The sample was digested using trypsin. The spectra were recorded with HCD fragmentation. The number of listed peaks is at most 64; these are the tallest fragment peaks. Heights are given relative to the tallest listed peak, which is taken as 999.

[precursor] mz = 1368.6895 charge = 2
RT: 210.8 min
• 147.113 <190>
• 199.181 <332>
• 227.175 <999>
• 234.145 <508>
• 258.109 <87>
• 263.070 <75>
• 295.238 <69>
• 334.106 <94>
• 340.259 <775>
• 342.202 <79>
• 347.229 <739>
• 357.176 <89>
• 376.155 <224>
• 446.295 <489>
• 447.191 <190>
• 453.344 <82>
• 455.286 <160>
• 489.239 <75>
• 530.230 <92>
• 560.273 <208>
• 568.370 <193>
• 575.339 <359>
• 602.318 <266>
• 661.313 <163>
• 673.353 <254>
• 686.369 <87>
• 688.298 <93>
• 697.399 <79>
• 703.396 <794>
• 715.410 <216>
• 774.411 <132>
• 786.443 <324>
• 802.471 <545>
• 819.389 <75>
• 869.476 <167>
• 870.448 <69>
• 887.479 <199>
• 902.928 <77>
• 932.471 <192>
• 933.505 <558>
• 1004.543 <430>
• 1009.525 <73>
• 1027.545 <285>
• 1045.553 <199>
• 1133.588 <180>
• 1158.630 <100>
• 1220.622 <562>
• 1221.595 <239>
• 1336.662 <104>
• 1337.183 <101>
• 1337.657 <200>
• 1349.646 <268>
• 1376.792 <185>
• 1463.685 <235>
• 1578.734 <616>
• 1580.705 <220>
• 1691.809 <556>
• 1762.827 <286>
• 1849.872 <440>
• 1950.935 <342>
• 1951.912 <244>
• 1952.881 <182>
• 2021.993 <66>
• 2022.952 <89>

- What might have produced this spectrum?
  ILLLDM(+15.99)ATSALDNESEAMVQEVLSK, 99%

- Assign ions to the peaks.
  147.113 y1, 199.181 a2, 227.175 b2, 234.145 y2, 258.109 QE internal, 263.070 DM(+15.99) internal, 334.106 DM(+15.99)A internal, 340.259 b3, 342.202 LLD internal, 347.229 y3, 357.176 VQE internal, 376.155 LDM(+15.99) internal, 446.295 y4, 447.191 LDM(+15.99)A internal, 453.344 b4, 455.286 LLLD internal, 489.239 LLDM(+15.99) internal, 568.370 b5, 575.339 y5, 686.369 y6-NH3, 697.399 b6-H2O, 703.396 y6, 715.410 b6, 786.443 b7, 802.471 y7, 869.476 b8-H2O, 887.479 b8, 933.505 y8, 1004.543 y9, 1027.545 b10-H2O, 1045.553 b10, 1133.588 y10, 1158.630 b11, 1220.622 y11, 1349.646 y12, 1463.685 y13, 1578.734 y14, 1691.809 y15, 1762.827 y16, 1849.872 y17, 1950.935 y18, 2021.993 y19

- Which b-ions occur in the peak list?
  b2, b3, b4, b5, b6, b7, b8, b10 and b11.

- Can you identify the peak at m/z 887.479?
  m/z 887.479 = b8; the first 8 residues (ILLLDMAT), charge 1+.

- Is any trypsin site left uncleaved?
  Zero missed sites.

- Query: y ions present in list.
  y1, y2, y3, y4, y5, y6, y7, y8, y9, y10, y11, y12, y13, y14, y15, y16, y17, y18 and y19.